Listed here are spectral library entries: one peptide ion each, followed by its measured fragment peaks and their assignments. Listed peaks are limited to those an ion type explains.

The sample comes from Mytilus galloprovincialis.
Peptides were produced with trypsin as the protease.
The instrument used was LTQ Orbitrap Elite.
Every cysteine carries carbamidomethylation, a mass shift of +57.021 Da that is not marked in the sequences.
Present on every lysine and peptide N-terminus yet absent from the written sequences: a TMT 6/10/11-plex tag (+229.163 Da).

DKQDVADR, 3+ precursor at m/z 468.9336
101.071	23	Imm-Q
112.087	67	Imm-R-NH3
158.092	142	y1-NH3
175.119	999	y1
230.170	452	cleaved tag
273.119	103	y2-NH3
286.139	26	DVA internal
290.145	40	y2
344.157	61	y3-NH3
345.198	133	b1
351.729	42	b2^2
361.183	113	y3
460.251	469	y4
522.804	56	b5^2
575.279	109	y5
601.350	55	KQD internal
615.830	29	b7^2
686.303	25	y6-NH3
703.330	57	y6
830.514	100	b3
945.539	672	b4
1060.585	59	y7
1115.641	59	b6
Certainty: 99%